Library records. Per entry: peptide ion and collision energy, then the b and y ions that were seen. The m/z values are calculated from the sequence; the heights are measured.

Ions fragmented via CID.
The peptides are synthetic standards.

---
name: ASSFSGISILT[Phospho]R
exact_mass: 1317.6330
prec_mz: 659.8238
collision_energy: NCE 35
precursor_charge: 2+
peak_list:
  246.11: 20  # b3
  356.13: 80  # y2
  391.71: 30  # y6^2
  393.18: 70  # b4
  420.22: 20  # y7^2
  463.74: 30  # y8^2
  469.22: 170  # y3
  480.21: 90  # b5
  537.23: 130  # b6
  580.79: 210  # y10^2
  582.30: 320  # y4
  624.31: 230  # y11^2
  650.31: 1000  # b7
  669.33: 690  # y5
  737.35: 80  # b8
  782.42: 120  # y6
  839.44: 460  # y7
  850.43: 50  # b9
  926.47: 560  # y8
  963.51: 80  # b10
  1073.54: 130  # y9
  1144.53: 30  # b11
  1160.57: 40  # y10

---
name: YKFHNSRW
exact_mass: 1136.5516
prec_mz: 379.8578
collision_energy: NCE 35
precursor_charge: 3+
peak_list:
  146.59: 20  # b2^2
  205.10: 20  # y1
  281.64: 20  # y4^2
  288.65: 110  # b4^2
  292.17: 70  # b2
  345.67: 100  # b5^2
  350.17: 130  # y5^2
  361.20: 30  # y2
  423.70: 1000  # y6^2
  439.23: 10  # b3
  448.23: 130  # y3
  487.75: 390  # y7^2
  562.27: 290  # y4
  576.29: 30  # b4
  699.33: 20  # y5
  846.40: 10  # y6

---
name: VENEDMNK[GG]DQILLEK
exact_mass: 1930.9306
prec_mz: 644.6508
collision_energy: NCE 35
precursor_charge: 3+
peak_list:
  229.12: 120  # b2
  276.16: 30  # y2
  343.16: 20  # b3
  389.24: 100  # y3
  472.20: 40  # b4
  502.32: 150  # y4
  537.73: 30  # b8^2
  550.82: 50  # y8^2
  587.23: 70  # b5
  595.24: 70  # b9^2
  607.84: 90  # y9^2
  615.41: 100  # y5
  659.27: 20  # b10^2
  673.36: 160  # y10^2
  715.81: 40  # b11^2
  718.27: 40  # b6
  730.87: 140  # y11^2
  743.47: 70  # y6
  772.36: 20  # b12^2
  795.40: 60  # y12^2
  828.90: 30  # b13^2
  832.31: 20  # b7
  852.42: 1000  # y13^2
  858.49: 140  # y7
  893.42: 30  # b14^2
  916.94: 230  # y14^2

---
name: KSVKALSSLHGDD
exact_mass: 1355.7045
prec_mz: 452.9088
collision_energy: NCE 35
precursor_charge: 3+
peak_list:
  134.04: 71  # y1
  216.13: 24  # b2
  249.07: 214  # y2
  257.67: 48  # b5^2
  306.09: 143  # y3
  314.21: 214  # b6^2
  322.14: 48  # y6^2
  357.73: 71  # b7^2
  365.65: 71  # y7^2
  401.25: 71  # b8^2
  422.20: 238  # y8^2
  443.30: 667  # b4
  514.33: 48  # b5
  521.76: 119  # y10^2
  526.32: 214  # b10^2
  554.83: 429  # b11^2
  556.24: 167  # y5
  571.30: 143  # y11^2
  612.34: 548  # b12^2
  614.81: 1000  # y12^2
  627.42: 24  # b6
  643.27: 143  # y6
  730.30: 191  # y7
  843.38: 24  # y8
  914.42: 48  # y9

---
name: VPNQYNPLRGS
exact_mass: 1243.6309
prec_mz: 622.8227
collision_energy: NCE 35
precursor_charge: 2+
peak_list:
  197.13: 20  # b2
  311.17: 20  # b3
  319.17: 70  # y3
  432.26: 20  # y4
  439.23: 80  # b4
  467.74: 20  # y8^2
  524.76: 90  # y9^2
  529.31: 530  # y5
  541.79: 440  # b9^2
  570.30: 90  # b10^2
  573.29: 1000  # y10^2
  602.29: 130  # b5
  643.35: 330  # y6
  716.34: 150  # b6
  806.42: 400  # y7
  813.39: 10  # b7
  926.47: 40  # b8
  934.47: 160  # y8
  1048.52: 200  # y9
  1145.57: 30  # y10

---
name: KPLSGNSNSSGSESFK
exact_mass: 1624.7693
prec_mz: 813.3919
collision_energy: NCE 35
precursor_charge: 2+
peak_list:
  294.18: 51  # y2
  339.24: 51  # b3
  381.21: 192  # y3
  426.27: 77  # b4
  443.22: 26  # b9^2
  471.71: 26  # y9^2
  483.29: 26  # b5
  510.26: 77  # y4
  558.77: 13  # b12^2
  597.29: 64  # y5
  623.29: 38  # b13^2
  644.28: 38  # y13^2
  654.31: 90  # y6
  666.80: 51  # b14^2
  684.37: 51  # b7
  700.82: 51  # y14^2
  740.34: 269  # b15^2
  741.34: 154  # y7
  749.34: 1000  # y15^2
  798.41: 141  # b8
  828.37: 103  # y8
  885.44: 38  # b9
  942.42: 103  # y9
  972.47: 51  # b10
  1029.45: 167  # y10
  1116.53: 77  # b12
  1143.49: 103  # y11
  1200.51: 231  # y12
  1245.57: 231  # b13
  1287.54: 513  # y13
  1332.60: 115  # b14
  1400.63: 256  # y14
  1479.67: 205  # b15
  1497.68: 231  # y15

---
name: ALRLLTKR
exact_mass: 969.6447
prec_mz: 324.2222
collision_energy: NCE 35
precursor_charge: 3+
peak_list:
  175.12: 212  # y1
  185.13: 77  # b2
  202.63: 173  # y3^2
  227.66: 38  # b4^2
  259.18: 58  # y4^2
  284.20: 58  # b5^2
  303.21: 308  # y2
  315.72: 77  # y5^2
  341.23: 115  # b3
  393.77: 635  # y6^2
  398.77: 38  # b7^2
  404.26: 1000  # y3
  450.31: 865  # y7^2
  454.31: 212  # b4
  517.35: 38  # y4
  567.40: 154  # b5

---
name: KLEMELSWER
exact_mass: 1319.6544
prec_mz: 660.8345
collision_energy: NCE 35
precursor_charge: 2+
peak_list:
  242.19: 50  # b2
  304.16: 30  # y2
  371.23: 70  # b3
  475.72: 20  # y7^2
  490.24: 120  # y3
  502.27: 70  # b4
  573.78: 10  # b9^2
  577.27: 350  # y4
  596.79: 30  # y9^2
  631.31: 120  # b5
  690.36: 400  # y5
  744.40: 140  # b6
  819.40: 350  # y6
  831.43: 90  # b7
  950.44: 600  # y7
  1017.51: 50  # b8
  1079.48: 1000  # y8
  1146.55: 140  # b9
  1192.57: 740  # y9

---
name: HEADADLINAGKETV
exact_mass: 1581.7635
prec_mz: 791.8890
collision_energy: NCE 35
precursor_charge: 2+
peak_list:
  267.11: 270  # b2
  338.15: 80  # b3
  348.18: 20  # y3
  359.69: 30  # y7^2
  416.23: 110  # y8^2
  433.21: 30  # b8^2
  453.17: 250  # b4
  472.77: 10  # y9^2
  476.27: 80  # y4
  490.23: 10  # b9^2
  524.21: 110  # b5
  525.75: 50  # b10^2
  530.29: 470  # y10^2
  533.29: 230  # y5
  554.26: 10  # b11^2
  604.33: 270  # y6
  618.30: 50  # b12^2
  623.32: 10  # y12^2
  639.24: 510  # b6
  682.83: 890  # b13^2
  718.37: 570  # y7
  723.36: 20  # y14^2
  733.35: 460  # b14^2
  752.32: 490  # b7
  831.46: 230  # y8
  865.41: 1000  # b8
  944.54: 440  # y9
  979.45: 440  # b9
  1050.49: 590  # b10
  1059.57: 140  # y10
  1107.51: 330  # b11
  1130.61: 290  # y11
  1235.60: 140  # b12
  1245.63: 150  # y12
  1316.67: 560  # y13
  1364.64: 10  # b13
  1445.71: 140  # y14

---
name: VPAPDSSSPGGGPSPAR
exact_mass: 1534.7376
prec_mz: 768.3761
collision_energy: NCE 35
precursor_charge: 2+
peak_list:
  268.17: 70  # b3
  343.21: 60  # y3
  365.22: 10  # b4
  398.21: 40  # y9^2
  430.24: 20  # y4
  480.25: 100  # b5
  485.24: 20  # y11^2
  527.29: 100  # y5
  567.28: 40  # b6
  584.32: 70  # y6
  586.27: 40  # y13^2
  634.80: 1000  # y14^2
  641.34: 60  # y7
  654.31: 50  # b7
  670.32: 510  # y15^2
  698.36: 70  # y8
  718.84: 900  # y16^2
  741.34: 210  # b8
  795.41: 830  # y9
  838.39: 10  # b9
  882.44: 260  # y10
  952.44: 50  # b11
  969.47: 160  # y11
  1009.46: 20  # b12
  1056.51: 280  # y12
  1171.53: 90  # y13
  1193.54: 50  # b14
  1268.59: 590  # y14
  1339.62: 290  # y15
  1361.63: 30  # b16
  1436.68: 10  # y16